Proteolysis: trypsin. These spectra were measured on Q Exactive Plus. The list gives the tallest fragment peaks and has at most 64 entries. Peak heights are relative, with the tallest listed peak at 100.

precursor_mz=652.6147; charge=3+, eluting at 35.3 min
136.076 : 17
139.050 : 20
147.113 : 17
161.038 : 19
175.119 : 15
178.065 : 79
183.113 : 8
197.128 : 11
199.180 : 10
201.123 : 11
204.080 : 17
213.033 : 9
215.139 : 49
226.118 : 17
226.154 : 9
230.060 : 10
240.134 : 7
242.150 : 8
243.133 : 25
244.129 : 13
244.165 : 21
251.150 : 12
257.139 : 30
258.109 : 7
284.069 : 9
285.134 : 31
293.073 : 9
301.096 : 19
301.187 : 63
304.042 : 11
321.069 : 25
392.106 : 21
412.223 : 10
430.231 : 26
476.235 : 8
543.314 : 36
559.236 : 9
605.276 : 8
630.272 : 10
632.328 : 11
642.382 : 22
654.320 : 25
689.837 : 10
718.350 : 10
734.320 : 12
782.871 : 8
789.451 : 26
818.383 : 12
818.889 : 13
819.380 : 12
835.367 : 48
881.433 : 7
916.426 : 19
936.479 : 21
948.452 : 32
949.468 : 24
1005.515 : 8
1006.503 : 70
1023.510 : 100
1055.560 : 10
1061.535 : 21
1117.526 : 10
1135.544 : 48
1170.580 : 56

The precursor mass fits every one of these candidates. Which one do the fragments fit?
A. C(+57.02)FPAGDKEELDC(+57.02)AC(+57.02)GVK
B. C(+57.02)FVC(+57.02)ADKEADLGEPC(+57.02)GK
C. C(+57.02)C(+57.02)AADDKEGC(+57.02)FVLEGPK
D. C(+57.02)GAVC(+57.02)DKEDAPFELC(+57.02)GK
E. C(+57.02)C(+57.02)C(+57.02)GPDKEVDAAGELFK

Choice C (C(+57.02)C(+57.02)AADDKEGC(+57.02)FVLEGPK). Counting the matched b and y ions gives 1 for A, 1 for B, 15 for C, 1 for D and 3 for E.

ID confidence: very strong, 99%
Peak labels: 147.113 y_1; 244.165 y_2; 301.187 y_3; 430.231 y_4; 543.314 y_5; 642.382 y_6; 789.451 y_7; 1006.503 y_9; 1135.544 y_10; 632.328 y_11++; 689.837 y_12++; 782.871 y_14++; 818.383 y_15++; 321.069 b_2; 392.106 b_3; 226.154 y_2-H2O; 412.223 y_4-H2O; 1117.526 y_10-H2O; 293.073 a_2; 258.109 int(AAD); 818.889 y_15++ M+1
Likely also present: EILLTEEEAEK [z=2] - 243.133 b_2; 476.235 y_4; 605.276 y_5; 734.320 y_6; 835.367 y_7; 948.452 y_8; 1061.535 y_9